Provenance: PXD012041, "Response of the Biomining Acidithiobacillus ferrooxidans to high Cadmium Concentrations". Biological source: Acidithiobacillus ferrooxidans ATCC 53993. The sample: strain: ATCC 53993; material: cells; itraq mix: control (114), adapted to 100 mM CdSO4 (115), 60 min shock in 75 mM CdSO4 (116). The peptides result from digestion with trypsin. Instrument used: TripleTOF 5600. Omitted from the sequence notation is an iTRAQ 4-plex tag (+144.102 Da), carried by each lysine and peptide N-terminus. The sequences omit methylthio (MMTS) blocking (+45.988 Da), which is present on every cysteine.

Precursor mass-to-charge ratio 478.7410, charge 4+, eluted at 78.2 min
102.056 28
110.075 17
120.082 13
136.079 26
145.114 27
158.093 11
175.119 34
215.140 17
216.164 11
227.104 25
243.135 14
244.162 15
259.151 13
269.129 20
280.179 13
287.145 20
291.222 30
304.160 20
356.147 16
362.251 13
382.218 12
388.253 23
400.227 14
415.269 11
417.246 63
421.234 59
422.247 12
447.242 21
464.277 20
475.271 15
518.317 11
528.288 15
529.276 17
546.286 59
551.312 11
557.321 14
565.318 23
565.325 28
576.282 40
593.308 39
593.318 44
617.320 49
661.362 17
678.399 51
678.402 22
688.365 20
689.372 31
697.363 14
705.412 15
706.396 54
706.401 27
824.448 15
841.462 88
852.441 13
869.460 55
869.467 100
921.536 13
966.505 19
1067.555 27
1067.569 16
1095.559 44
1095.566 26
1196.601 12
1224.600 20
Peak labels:
  175.119 y1
  304.160 y2
  417.246 y3
  546.286 y4
  617.320 y5
  688.365 y6
  464.277 b2
  593.318 b3
  706.401 b4
  869.467 b5
  966.505 b6
  1095.559 b7
  1224.600 b8
  158.093 y1-NH3
  447.242 b2-NH3
  576.282 b3-NH3
  689.372 b4-NH3
  852.441 b5-NH3
  280.179 a1
  565.325 a3
  678.402 a4
  1067.569 a7
  1196.601 a8
  215.140 internal EL-CO
  227.104 internal PE
  243.135 internal EL
  356.147 internal PEE
  102.056 imm(E)
Leading candidate: YRELYPEEAAELER - 0.99
Mods: only the fixed ones | Theoretical neutral mass: 1910.9496 Da | Error: -7.7 ppm | Share of listed intensity explained: 49% | Bonds covered: 12 of 13 | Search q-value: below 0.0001 | Source protein: Transketolase (tkt-2, B7JBD0) | Measured neutral mass: 1910.935 Da